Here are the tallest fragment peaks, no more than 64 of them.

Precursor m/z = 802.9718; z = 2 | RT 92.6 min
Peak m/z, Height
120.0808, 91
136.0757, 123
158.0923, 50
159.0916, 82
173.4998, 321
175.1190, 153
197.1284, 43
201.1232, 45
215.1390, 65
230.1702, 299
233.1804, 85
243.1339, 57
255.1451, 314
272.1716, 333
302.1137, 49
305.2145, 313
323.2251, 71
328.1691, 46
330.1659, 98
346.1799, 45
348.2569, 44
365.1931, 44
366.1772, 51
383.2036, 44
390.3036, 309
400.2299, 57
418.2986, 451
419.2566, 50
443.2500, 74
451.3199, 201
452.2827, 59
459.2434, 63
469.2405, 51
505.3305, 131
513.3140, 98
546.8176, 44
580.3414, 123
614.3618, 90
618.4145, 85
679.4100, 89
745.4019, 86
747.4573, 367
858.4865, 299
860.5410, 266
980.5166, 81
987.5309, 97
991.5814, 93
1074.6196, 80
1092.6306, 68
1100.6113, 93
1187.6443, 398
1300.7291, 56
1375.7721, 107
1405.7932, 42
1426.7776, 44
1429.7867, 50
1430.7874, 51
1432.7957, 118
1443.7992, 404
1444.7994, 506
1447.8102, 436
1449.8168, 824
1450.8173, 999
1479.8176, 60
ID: [+304.2071]-ISLEIMTLQPR 99%
Formula: C65[13C]7H126N16[15N]2O20S | Calculated mass: 1603.9292 Da | Cleavages seen: 10 of 10 | Protein match: Flotillin-2 (Flot2, Q9Z2S9) | Taxon: Rattus norvegicus | Precursor neutral mass: 1603.929 Da | Stretches of unproven order: none
Fragment annotation: y1 at 175.1190, y2 at 272.1716, y3 at 400.2299, y4 at 513.3140, y5 at 614.3618, y6 at 745.4019, y7 at 858.4865, y8 at 987.5309, y9 at 1100.6113, y10 at 1187.6443, b1 at 418.2986, b2 at 505.3305, b3 at 618.4145, b4 at 747.4573, b5 at 860.5410, b6 at 991.5814, b7 at 1092.6306, y1-NH3 at 158.0923, y2-NH3 at 255.1451, y3-NH3 at 383.2036, b7-H2O at 1074.6196, a1 at 390.3036, IMT-H2O internal at 328.1691, SLE internal at 330.1659, IMT internal at 346.1799, SLEI internal at 443.2500, tag ion at 305.2145

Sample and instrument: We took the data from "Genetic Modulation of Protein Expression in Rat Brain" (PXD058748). The biological source of the sample is Rattus norvegicus. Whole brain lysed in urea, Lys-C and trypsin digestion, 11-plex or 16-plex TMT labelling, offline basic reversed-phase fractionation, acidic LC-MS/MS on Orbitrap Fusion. Sample details: material: whole brain. Proteolysis: trypsin. Acquisition details: instrument Orbitrap Fusion, fragmentation HCD.